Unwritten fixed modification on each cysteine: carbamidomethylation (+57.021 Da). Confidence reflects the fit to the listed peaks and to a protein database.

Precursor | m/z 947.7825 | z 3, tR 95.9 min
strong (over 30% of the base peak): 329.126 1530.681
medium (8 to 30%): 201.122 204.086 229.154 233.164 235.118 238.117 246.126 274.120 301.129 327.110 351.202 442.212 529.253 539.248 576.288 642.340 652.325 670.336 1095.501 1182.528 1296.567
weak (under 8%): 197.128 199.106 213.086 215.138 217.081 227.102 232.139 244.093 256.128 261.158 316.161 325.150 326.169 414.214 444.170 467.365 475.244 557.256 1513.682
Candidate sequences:
  ISPACLPDSGSILPHNSPCYVTGWGR (90%)
Molecular formula: C124H189N35O38S2; Theoretical neutral mass: 2840.3374 Da; Precursor neutral mass: 2840.326 Da; Order not shown by the fragments: I1-S2, P3-C5, P7-L13, P14-H15, P18-V21, G23-W24, G25-R26
Fragment assignments:
232.139	y2
475.244	y4
576.288	y5
1095.501	y9
1182.528	y10
1296.567	y11
1530.681	y13
201.122	b2
529.253	b5
642.340	b6
539.248	y9-18(2+)
1513.682	y13-17
351.202	b4-18
213.086	int(PD)
235.118	int(PH)
238.117	int(SPA-18)
246.126	int(CL-28)
256.128	int(SPA)
274.120	int(CL)
301.129	int(GWG)
326.169	int(LPD)
329.126	int(PAC)
442.212	int(PACL)
444.170	int(PDSGS)
557.256	int(PDSGSI)

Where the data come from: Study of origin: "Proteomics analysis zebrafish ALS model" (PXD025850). Sampled organism(s): Danio rerio. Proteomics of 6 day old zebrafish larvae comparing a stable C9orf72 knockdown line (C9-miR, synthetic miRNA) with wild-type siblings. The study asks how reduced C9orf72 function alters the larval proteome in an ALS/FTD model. Conditions of this sample: material: whole larvae; time: 6 days post fertilization. The proteins were cleaved with trypsin. Data were collected on Q Exactive.